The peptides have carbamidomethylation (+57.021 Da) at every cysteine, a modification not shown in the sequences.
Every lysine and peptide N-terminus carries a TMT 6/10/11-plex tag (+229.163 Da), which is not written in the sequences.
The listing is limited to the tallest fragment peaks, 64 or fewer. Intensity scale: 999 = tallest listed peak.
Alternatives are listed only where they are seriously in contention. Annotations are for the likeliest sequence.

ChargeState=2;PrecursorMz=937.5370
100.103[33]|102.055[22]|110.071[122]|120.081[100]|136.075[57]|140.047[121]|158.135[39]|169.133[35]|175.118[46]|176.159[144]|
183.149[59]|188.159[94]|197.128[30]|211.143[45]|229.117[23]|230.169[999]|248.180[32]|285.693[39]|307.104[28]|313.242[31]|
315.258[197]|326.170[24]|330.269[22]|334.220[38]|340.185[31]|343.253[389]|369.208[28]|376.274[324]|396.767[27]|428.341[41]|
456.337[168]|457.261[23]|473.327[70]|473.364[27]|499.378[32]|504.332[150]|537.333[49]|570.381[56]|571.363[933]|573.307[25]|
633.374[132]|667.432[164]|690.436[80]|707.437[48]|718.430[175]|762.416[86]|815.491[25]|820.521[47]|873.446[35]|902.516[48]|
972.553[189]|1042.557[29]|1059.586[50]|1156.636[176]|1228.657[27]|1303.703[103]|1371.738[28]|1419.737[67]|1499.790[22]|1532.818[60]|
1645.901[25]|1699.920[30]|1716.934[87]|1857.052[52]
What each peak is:
  376.274 y1
  504.332 y2
  633.374 y3
  762.416 y4
  972.553 y6
  1059.586 y7
  1156.636 y8
  1303.703 y9
  343.253 b1
  456.337 b2
  571.363 b3
  718.430 b4
  815.491 b5
  902.516 b6
  1042.557 y7-NH3
  315.258 a1
  428.341 a2
  690.436 a4
  183.149 internal-PL-CO
  211.143 internal-PL
  229.117 internal-LD
  340.185 internal-PLE
  102.055 Imm-E
  120.081 Imm-F
  230.169 cleaved tag
Matches: {"LLDFPSPLEEQK": "very strong, 99%"}
PTMs: only the fixed ones
Formula: C81[13C]8H142N16[15N]2O25
Monoisotopic mass: 1873.0603 Da
Mass error: -0.4 ppm
Bonds covered: 10 of 11
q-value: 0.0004
Protein match: Exocyst complex component 2 (NEMVEDRAFT_v1g247537, A7SUT6)
Location: 206-217
Precursor neutral mass: 1873.059 Da

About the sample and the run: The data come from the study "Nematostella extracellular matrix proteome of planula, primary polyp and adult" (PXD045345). Origin (species): Nematostella vectensis. Experimental condition: material: decellularized mesoglea (extracellular matrix). The proteins were cleaved with trypsin. Instrument of acquisition: Q Exactive.